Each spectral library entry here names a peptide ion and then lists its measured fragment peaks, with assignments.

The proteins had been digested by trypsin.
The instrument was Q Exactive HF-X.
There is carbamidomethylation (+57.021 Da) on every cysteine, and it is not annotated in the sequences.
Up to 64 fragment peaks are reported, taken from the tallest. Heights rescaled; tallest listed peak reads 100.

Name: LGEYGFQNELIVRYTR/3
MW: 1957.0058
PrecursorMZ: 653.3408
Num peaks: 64
101.07 11 immonium Q
102.06 25 immonium E
104.05 6
110.07 54
120.08 61 immonium F
129.10 66
130.09 10
136.07 69 immonium Y
143.12 18 a2
147.11 18
159.08 7 internal GE-CO
171.11 47 b2
173.13 16
175.12 26 y1
177.10 8
185.16 11
187.07 15 internal GE
187.11 6
192.10 10
199.18 9 internal LI-CO
201.12 8
223.15 30
226.12 6
227.18 7 internal LI
237.12 9 internal YT-CO
244.16 8
247.11 16 internal YT-H2O
251.15 35
261.16 12
265.12 11 internal YT
272.16 7 a3
279.10 8
300.15 31 b3
332.21 9
341.14 7
350.13 7 internal GEY
439.23 7 y3
465.25 6
525.31 6 y8^2+
582.33 21 y9^2+
594.29 9
627.38 6
637.85 24 y10-NH3^2+
646.36 17 y10^2+
712.44 9
719.89 31 y11^2+
739.89 8 y12-NH3^2+
748.40 100 y12^2+
774.37 10
786.43 7
829.93 63 y13^2+
847.47 8
885.45 9 y14-H2O^2+
894.46 13 y14^2+
914.46 7
922.97 58 y15^2+
933.43 7
956.50 9
960.56 6
1046.52 8
1055.57 24
1066.54 8
1145.64 6 y9-H2O
1168.66 8
Assignment confidence: 99%